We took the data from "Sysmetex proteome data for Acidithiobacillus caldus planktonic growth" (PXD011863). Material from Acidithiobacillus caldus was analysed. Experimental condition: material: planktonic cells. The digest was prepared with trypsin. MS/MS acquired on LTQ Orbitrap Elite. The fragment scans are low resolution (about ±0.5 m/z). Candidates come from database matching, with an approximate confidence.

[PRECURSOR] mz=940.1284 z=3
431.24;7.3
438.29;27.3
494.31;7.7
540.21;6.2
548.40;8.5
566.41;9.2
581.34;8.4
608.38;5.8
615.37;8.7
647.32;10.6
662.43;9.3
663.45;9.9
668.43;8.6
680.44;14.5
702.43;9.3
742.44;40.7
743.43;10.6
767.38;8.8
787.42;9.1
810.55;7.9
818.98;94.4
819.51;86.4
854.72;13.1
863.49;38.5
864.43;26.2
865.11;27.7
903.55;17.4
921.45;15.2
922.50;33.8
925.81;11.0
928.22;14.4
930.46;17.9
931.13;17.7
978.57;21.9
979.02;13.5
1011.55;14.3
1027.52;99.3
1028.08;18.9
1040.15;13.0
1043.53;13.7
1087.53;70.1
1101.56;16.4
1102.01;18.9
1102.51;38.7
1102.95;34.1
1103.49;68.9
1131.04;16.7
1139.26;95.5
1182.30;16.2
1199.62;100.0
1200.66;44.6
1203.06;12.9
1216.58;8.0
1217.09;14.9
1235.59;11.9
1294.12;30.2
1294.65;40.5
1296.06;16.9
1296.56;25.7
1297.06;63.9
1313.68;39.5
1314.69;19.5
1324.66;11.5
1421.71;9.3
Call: VAPPAGDPSAPLQMQIADLDYSSYVGR (fairly confident, 90%)
PTMs: none | Chemical formula: C124H192N32O41S | Calculated monoisotopic mass: 2817.3643 Da | Error: -0.3 ppm | Share of listed intensity explained: 13% | Backbone bonds with an ion: 8 of 26 | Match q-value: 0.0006 | Source protein: Large ribosomal subunit assembly factor BipA (bipA, A0A1E7YPX7) | Species: Acidithiobacillus caldus | Stretches of unproven order: V1-A2, P3-D7, P8-A10, P11-I16, A17-Y21, Y24-V25, G26-R27
Annotation: 494.31 y4; 581.34 y5; 608.38 b7; 668.43 y6; 787.42 b16^2; 863.49 b10; 864.43 b10 M+1; 978.57 y17^2; 1235.59 b24-H2O^2; 1294.12 b25^2; 1313.68 b26-H2O^2; 1324.66 y25^2